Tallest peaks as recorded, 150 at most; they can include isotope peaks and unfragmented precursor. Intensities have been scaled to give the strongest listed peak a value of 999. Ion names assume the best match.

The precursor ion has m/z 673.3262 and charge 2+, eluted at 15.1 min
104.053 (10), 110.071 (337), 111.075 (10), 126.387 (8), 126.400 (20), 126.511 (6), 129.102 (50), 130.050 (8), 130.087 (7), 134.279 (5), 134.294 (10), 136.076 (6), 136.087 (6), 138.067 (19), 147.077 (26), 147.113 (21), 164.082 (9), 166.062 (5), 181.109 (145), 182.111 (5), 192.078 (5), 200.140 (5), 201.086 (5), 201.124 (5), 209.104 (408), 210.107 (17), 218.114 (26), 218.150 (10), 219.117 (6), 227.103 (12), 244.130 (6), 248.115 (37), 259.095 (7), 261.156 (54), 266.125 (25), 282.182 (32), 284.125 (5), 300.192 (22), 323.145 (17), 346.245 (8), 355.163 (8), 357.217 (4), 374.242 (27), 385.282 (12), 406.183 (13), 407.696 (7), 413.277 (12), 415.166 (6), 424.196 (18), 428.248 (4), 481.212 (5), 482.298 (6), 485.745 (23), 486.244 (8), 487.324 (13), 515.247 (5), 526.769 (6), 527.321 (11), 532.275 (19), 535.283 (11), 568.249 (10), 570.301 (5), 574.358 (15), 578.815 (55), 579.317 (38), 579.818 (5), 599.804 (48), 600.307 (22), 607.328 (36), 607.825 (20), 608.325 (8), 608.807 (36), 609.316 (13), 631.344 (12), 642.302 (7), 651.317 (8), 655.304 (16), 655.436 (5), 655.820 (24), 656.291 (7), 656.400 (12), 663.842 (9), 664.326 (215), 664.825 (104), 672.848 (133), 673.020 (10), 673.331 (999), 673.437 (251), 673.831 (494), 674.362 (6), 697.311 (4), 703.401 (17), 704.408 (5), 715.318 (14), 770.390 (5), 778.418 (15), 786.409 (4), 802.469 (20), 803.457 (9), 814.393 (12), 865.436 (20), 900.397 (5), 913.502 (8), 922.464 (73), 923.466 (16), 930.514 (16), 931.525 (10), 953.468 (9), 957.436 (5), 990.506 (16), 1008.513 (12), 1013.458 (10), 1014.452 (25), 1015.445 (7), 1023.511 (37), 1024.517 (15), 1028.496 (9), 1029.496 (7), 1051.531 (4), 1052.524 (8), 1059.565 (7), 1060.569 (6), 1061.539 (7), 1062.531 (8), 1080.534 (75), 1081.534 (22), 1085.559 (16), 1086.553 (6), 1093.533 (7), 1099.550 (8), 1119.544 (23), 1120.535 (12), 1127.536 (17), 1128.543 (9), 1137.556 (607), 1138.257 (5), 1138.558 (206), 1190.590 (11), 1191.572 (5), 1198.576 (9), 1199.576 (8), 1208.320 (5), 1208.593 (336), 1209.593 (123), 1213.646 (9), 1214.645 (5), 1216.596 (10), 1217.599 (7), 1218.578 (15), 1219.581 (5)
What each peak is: prec^2+ 673.331, y11 1137.556, prec^2+ 13C 673.831, b2 209.104, Imm-H 110.071, y12 1208.593, prec-H2O^2+ 664.326, y11 13C 1138.558, a2 181.109, y12 13C 1209.593, prec-H2O^2+ 13C 664.825, y10 1080.534, y8 922.464, b12^2+ 599.804, b3-H2O 248.115, y9 1023.511, b3 266.125, b10^2+ 485.745, y11-H2O 1119.544, y10 13C 1081.534, b12^2+ 13C 600.307, y7 865.436, y4 532.275, b5 424.196, b4 323.145, b2 13C 210.107, y8 13C 923.466, y6 778.418, y9 13C 1024.517, b8 715.318, b5-H2O 406.183, y5 631.344, b9 814.393, y12-H2O 1190.590, b11^2+ 535.283, Imm-H 13C 111.075, b7 568.249, b10-NH3 953.468, y10-H2O 1062.531, b10^2+ 13C 486.244, y1-H2O 130.050, b11-NH3 1052.524, b9^2+ 407.696, y2-H2O 259.095, b11-NH3^2+ 526.769, y4-NH3 515.247, b6 481.212, y12-NH3 1191.572, a2 13C 182.111, b8-H2O 697.311
Proposed peptide: HAGGTGSFVRVEE
Assignment confidence: 0.90
PTMs: none
Formula: C57H88N18O20
Monoisotopic mass: 1344.6422 Da
Error: -3.3 ppm
Share of listed intensity explained: 75%
Source protein: Translation initiation factor 2 subunit alpha (aIF2 alpha, Q6LWK2)
Precursor neutral mass: 1344.638 Da
Residues the ladder does not order: none
Likely co-fragmented peptide: MGPEQVEEVAKK [z=2] - y1 147.113, y3 346.245, b4 415.166, y5 574.358, y6 703.401, y7 802.469, y9 1059.565, b11 1198.576, y11 1213.646

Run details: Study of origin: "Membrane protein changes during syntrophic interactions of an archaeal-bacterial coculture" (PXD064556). The study's record names Nitratidesulfovibrio vulgaris str. Hildenborough and Methanococcus maripaludis S2. Sample conditions: treatment: monoculture; material: whole cells; medium: CCMA medium, anaerobic, 37 °C; time: stationary phase. Digest: trypsin. The peptide ions were fragmented by HCD; the mass spectrometer was Orbitrap Exploris 480.